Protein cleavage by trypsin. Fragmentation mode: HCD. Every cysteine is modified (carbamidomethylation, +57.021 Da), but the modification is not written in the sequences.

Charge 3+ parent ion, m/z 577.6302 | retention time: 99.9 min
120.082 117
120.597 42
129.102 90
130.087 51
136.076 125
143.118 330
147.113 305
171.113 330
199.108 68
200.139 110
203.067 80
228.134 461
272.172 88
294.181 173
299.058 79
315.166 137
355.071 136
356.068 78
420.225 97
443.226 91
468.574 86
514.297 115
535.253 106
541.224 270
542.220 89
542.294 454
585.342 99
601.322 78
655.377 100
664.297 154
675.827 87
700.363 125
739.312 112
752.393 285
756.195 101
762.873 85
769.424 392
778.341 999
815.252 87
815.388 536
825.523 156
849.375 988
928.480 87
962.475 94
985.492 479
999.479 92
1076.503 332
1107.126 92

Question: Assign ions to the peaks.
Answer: 147.113 -> y1, 420.225 -> y3, 535.253 -> y4, 664.297 -> y5, 778.341 -> y6, 849.375 -> y7, 1076.503 -> y9, 228.134 -> b2, 443.226 -> b4, 542.294 -> b5, 655.377 -> b6, 769.424 -> b7, 129.102 -> y1-H2O, 130.087 -> y1-NH3, 752.393 -> b7-NH3, 200.139 -> a2, 514.297 -> a5, 315.166 -> int(TNV)

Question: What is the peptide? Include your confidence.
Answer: VQTNVLNIANEDCIK
ID confidence: almost certain, 99%

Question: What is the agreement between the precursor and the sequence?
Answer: The error is +1.1 ppm, given a calculated m/z of 577.6296.

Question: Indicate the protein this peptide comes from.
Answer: Teneurin-3 (TENM3, Q9P273), residues 2509 to 2523.

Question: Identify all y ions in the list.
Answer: y1, y3, y4, y5, y6, y7 and y9.